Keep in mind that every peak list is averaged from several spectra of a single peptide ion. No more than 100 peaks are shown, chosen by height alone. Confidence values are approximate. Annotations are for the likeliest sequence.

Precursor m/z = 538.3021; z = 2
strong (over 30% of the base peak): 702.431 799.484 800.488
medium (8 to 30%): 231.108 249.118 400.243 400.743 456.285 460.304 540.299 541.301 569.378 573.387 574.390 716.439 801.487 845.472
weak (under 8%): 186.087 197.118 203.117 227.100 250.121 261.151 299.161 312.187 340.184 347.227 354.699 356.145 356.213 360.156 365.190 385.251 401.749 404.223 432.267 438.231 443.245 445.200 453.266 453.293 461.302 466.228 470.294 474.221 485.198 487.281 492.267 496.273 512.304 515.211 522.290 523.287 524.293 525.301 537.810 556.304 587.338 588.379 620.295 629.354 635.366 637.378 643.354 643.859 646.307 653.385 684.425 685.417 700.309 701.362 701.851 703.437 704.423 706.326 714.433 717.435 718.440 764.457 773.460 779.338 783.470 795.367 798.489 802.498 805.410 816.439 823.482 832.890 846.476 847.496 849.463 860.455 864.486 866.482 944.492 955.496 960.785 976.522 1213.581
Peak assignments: y3 +LPR 385.251 | y4 +A 456.285 | y5 +L 569.378 | y6 +F 716.439 | y7 +E 845.472 | y8 +M 976.522 | b2 +VM 231.108 | b3 +E 360.156 | b5 +FL 620.295 | a2 203.117 | y6 iso1 717.435 | y6 iso2 718.440 | y7 iso1 846.476
Shortlist:
1. VMEFLALPR (fairly confident)
Modifications: none
Elemental formula: C50H82N12O12S
Calculated monoisotopic mass: 1074.5896 Da
Share of listed intensity explained: 15%
Bond coverage: 6 of 8
Residues the ladder does not order: L7-R9

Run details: Sample origin: Zea mays. Acquired with CID fragmentation.